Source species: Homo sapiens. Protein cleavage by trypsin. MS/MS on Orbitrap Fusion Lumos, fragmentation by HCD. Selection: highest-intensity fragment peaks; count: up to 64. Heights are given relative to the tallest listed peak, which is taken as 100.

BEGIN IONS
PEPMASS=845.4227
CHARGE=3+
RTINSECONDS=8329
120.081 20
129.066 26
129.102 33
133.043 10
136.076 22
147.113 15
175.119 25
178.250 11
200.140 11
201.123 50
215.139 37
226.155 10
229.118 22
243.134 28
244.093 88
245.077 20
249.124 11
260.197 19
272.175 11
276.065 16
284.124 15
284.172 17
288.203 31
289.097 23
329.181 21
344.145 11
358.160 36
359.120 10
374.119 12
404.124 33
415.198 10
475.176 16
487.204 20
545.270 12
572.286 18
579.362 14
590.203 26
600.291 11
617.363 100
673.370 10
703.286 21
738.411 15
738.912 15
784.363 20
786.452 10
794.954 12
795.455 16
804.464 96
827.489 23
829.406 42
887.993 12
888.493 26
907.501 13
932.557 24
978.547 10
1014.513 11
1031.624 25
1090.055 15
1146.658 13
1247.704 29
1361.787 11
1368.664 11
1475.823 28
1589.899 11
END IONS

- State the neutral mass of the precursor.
  Neutral mass: 2533.246 Da; formula: (m/z − 1.00728) × 3.

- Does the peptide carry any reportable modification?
  Yes. Mods: carbamidomethylation on C6.

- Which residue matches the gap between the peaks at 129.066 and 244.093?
  Subtraction gives 115.027, which matches the residue mass of aspartate (D) (115.027).

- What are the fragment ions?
  y1 +K = 147.113, y2 +L = 260.197, y7 = 804.464, y8 +K = 932.557, y9 +V = 1031.624, y10 +D = 1146.658, y11 +T = 1247.704, y13 +DI = 1475.823, y13²⁺ = 738.411, y14²⁺ +I = 794.954, y15²⁺ +W = 887.993, b2 +GA = 129.066, b3 +D = 244.093, y1-H2O = 129.102, int(DID) = 344.145, int(DC[Carbamidomethyl]Q) = 404.124, int(WID) = 415.198, int(C[Carbamidomethyl]QW) = 475.176, int(PGNYI) = 545.270, int(DC[Carbamidomethyl]QW) = 590.203, immonium C(cam) = 133.043, immonium Y = 136.076, y13²⁺ isotope = 738.912, y14²⁺ isotope = 795.455, y15²⁺ isotope = 888.493

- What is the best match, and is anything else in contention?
  - GADIDC[Carbamidomethyl]QWIDITDVKPGNYILK (99%)

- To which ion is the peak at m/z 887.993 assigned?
  The signal at m/z 887.993 is annotated y15²⁺: the last 15 residues (WIDITDVKPGNYILK), charge 2+.

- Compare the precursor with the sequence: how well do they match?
  The mass error is -2.4 ppm, as the calculated m/z is 845.4247.